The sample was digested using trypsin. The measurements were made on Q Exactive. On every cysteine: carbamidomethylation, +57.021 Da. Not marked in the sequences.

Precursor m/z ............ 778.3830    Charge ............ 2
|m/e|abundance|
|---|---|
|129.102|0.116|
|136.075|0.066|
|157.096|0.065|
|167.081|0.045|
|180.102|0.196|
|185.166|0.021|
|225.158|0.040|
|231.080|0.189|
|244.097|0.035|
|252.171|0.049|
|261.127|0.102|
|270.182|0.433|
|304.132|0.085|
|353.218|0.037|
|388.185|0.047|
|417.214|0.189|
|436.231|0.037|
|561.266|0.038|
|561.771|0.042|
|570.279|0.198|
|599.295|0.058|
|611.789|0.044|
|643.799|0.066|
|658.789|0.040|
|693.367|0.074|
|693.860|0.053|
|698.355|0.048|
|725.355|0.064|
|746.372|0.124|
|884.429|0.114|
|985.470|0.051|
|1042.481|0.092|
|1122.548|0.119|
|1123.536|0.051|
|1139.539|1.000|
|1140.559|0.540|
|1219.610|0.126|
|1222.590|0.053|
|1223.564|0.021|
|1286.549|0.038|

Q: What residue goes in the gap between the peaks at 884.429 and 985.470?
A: The distance between the peaks is 101.041, which fits the residue mass of threonine (T), 101.048.

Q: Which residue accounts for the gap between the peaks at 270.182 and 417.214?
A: The two peaks differ by 147.032; this matches methionine (M) with oxidation, residue mass 147.035.

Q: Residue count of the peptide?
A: A total of 14 residues.

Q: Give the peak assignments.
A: 436.231 (y3), 599.295 (y4), 698.355 (y5), 884.429 (y7), 985.470 (y8), 1042.481 (y9), 1139.539 (y10), 570.279 (y10 2+), 643.799 (y11 2+), 157.096 (b2), 270.182 (b3), 417.214 (b4), 561.266 (y10-H2O 2+), 561.771 (y10-NH3 2+), 1222.590 (y11-CH4SO), 252.171 (b3-H2O), 353.218 (b4-CH4SO), 129.102 (a2), 261.127 (int(IM[+15.9949])), 136.075 (Y immonium)

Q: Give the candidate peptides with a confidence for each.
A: GVIM[+15.9949]PGTGEVYFRN
Chance of being right: 99%